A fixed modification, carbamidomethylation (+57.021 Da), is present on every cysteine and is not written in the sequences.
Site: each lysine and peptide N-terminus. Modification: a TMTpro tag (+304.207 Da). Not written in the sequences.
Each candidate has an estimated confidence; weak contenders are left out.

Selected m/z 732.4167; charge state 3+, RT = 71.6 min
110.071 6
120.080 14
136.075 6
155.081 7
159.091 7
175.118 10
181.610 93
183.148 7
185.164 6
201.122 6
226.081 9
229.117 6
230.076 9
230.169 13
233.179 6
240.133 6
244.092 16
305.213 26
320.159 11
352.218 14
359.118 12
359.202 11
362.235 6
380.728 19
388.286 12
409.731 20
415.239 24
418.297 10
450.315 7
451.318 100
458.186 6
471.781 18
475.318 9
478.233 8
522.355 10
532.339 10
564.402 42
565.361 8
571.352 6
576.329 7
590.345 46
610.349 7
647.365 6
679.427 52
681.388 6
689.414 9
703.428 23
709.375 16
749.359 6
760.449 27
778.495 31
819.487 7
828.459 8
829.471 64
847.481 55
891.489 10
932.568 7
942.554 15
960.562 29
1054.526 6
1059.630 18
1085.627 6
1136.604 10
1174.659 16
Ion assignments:
201.122 → int. SL
226.081 → int. NE-18
229.117 → int. ID
230.076 → int. DN
244.092 → int. NE
305.213 → whole tag
359.118 → int. DNE
362.235 → b(1)
451.318 → y(1)
458.186 → int. VDNE
475.318 → b(2)
564.402 → y(2)
590.345 → b(3)
679.427 → y(3)
703.428 → b(4)
760.449 → b(5)
778.495 → y(4)
819.487 → a(6)
829.471 → b(6)-18
847.481 → b(6)
932.568 → a(7)
942.554 → b(7)-18
960.562 → b(7)
1059.630 → b(8)
1136.604 → y(7)
1174.659 → b(9)
Best match: GIDLGSLVDNEVDLK
How sure: 0.99
Runners-up: none close
Modifications: only the fixed ones | Precursor error: -2.7 ppm | Matched intensity: 59% | From protein: Sterol regulatory element-binding protein 2 (SREBF2, Q12772) | Location: 406-420 | Species: Homo sapiens

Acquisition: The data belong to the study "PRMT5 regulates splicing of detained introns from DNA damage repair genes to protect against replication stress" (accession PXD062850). The sample originates from Homo sapiens. Recorded for this sample: material: Merkel cell carcinoma cells. Protease for the digest: trypsin. The mass spectrometer used was Orbitrap Eclipse, with HCD as the fragmentation method.